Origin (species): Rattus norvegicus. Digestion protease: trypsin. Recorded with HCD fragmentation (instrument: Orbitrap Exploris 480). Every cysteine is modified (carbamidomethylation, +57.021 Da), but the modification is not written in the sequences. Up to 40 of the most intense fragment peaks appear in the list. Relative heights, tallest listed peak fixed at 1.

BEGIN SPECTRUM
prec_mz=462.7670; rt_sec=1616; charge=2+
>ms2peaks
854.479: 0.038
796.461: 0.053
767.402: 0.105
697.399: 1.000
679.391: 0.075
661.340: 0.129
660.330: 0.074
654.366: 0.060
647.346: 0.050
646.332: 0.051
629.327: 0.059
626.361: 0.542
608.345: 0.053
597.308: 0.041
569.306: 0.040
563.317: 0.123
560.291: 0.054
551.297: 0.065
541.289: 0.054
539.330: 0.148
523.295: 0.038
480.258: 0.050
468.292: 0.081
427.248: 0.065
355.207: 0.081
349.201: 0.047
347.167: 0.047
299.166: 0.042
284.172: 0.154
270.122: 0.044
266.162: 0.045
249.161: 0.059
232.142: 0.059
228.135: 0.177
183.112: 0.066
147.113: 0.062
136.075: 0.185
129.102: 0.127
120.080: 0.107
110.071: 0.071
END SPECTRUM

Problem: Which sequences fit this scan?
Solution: AGVASALAHK 99%

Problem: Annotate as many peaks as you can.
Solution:
110.071  imm H
129.102  y1-H2O
147.113  y1
228.135  b3
266.162  y2-H2O
284.172  y2
299.166  b4
349.201  y7 2+
355.207  y3
427.248  y9 2+
468.292  y4
539.330  y5
608.345  y6-H2O
626.361  y6
679.391  y7-H2O
697.399  y7
796.461  y8

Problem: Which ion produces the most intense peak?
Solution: m/z 697.399 corresponds to y7, i.e. the last 7 residues (ASALAHK), charge 1+.